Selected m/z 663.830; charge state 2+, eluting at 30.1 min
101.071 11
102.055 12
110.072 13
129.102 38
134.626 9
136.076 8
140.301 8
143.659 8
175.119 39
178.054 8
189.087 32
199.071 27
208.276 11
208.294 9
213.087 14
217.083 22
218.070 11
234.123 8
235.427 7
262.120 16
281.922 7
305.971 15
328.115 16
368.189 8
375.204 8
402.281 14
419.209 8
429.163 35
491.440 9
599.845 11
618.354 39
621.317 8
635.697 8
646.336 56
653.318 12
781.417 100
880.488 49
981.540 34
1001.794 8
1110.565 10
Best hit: DTETVYSEVRK (99%)
Modified residues: none
Theoretical neutral mass: 1325.6463 Da
Share of listed intensity explained: 57%
Backbone bonds with an ion: 6 of 10
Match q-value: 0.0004
Species: Homo sapiens
Observed mass: 1325.645 Da
Fragment annotation: 781.417 (y6), 880.488 (y7), 618.354 (y5), 129.102 (y1-H2O), 429.163 (b4-H2O), 981.540 (y8), 189.087 (a2), 199.071 (b2-H2O), 217.083 (b2), 328.115 (b3-H2O), 402.281 (y3), 102.055 (E immonium), 1110.565 (y9), 136.076 (Y immonium)

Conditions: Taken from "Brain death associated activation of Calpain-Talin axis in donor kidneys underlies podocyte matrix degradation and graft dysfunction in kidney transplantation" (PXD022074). The sample originates from Homo sapiens. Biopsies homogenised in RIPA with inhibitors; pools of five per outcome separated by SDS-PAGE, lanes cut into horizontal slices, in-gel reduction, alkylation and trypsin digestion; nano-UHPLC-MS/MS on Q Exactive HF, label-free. The sample: run type: fraction series; material: kidney cortex biopsy, pooled; fraction: gel slice 06. Enzyme: trypsin. Mass spectrometer used: Q Exactive HF.